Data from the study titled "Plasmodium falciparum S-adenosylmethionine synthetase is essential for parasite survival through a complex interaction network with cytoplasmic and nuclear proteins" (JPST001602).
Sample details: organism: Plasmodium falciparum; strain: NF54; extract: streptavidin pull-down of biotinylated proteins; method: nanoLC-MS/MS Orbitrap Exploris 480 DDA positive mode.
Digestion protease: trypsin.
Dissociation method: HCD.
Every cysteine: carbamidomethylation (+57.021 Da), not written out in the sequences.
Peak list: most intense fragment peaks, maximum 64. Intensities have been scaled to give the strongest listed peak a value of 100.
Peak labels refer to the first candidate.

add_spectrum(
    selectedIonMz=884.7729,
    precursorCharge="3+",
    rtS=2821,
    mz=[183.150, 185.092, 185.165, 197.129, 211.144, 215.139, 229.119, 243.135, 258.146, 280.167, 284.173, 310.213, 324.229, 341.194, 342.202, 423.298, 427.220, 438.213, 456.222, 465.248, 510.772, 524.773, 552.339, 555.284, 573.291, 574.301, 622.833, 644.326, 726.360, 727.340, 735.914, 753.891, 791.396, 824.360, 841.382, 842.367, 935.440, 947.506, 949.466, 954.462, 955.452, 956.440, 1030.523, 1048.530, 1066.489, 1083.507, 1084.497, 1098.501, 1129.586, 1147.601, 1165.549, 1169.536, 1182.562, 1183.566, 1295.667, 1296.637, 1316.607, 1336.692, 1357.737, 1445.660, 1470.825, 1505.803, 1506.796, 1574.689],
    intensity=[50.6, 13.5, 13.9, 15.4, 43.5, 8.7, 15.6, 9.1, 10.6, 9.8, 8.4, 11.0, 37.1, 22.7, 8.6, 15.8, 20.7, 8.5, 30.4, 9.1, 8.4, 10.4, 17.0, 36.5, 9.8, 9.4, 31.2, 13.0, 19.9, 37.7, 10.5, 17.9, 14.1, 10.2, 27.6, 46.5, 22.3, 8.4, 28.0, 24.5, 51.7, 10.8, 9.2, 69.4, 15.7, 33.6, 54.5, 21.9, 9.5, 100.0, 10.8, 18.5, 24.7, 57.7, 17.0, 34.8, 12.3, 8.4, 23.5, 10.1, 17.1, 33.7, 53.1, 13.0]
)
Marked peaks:
465.248  y4
935.440  y8
1098.501  y9
1169.536  y10
1316.607  y11
1445.660  y12
1574.689  y13
185.092  b2
427.220  b4
555.284  b5
1336.692  b12
280.167  b3-H2O
Possible peptides: {"PSLEQPVLTLEEFAYGFHEFGNK": "fairly confident"}
Mods: none
Matched intensity: 13%
Backbone bonds with an ion: 10 of 22
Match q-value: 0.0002
Precursor neutral mass: 2651.297 Da
Order taken from the database: P1-S2, L3-E4, P6-L10, G16-E19, F20-K23